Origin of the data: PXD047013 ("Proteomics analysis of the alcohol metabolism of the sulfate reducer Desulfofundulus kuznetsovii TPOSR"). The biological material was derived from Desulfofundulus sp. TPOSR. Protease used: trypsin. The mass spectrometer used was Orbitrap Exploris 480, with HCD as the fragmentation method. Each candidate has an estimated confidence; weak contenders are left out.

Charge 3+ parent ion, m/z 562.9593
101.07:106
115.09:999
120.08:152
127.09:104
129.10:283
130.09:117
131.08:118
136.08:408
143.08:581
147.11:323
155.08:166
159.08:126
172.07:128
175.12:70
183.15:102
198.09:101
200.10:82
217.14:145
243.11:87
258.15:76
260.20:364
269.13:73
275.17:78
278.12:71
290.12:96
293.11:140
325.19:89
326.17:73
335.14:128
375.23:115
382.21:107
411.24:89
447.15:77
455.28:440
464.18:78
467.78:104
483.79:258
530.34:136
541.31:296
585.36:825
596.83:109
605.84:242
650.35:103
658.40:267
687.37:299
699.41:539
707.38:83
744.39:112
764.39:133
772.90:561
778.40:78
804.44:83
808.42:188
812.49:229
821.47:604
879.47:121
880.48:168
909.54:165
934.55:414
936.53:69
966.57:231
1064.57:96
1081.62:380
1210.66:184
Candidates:
1) AAGNYEFLYQRVQK (confidence 99%)
Molecular formula: C77H115N21O22
Precursor mass error: +2.1 ppm
Cleavages seen: 12 of 13
Neutral mass: 1685.856 Da
Fragment assignments:
101.07 immonium Q
115.09 a(2)
120.08 immonium F
129.10 y(1)-H2O
130.09 y(1)-NH3
136.08 immonium Y
143.08 b(2)
147.11 y(1)
172.07 int(GN)
200.10 b(3)
243.11 int(AGN)
258.15 y(2)-NH3
275.17 y(2)
278.12 int(NY)
293.11 int(YE)
335.14 int(GNY)
411.24 y(6)++
464.18 int(GNYE)
467.78 y(7)++
530.34 y(4)
541.31 y(8)++
596.83 y(9)-H2O++
605.84 y(9)++
658.40 y(5)
687.37 y(10)++
744.39 y(11)++
764.39 y(12)-NH3++
772.90 y(12)++
804.44 y(6)-NH3
808.42 y(13)++
821.47 y(6)
934.55 y(7)
1081.62 y(8)
1210.66 y(9)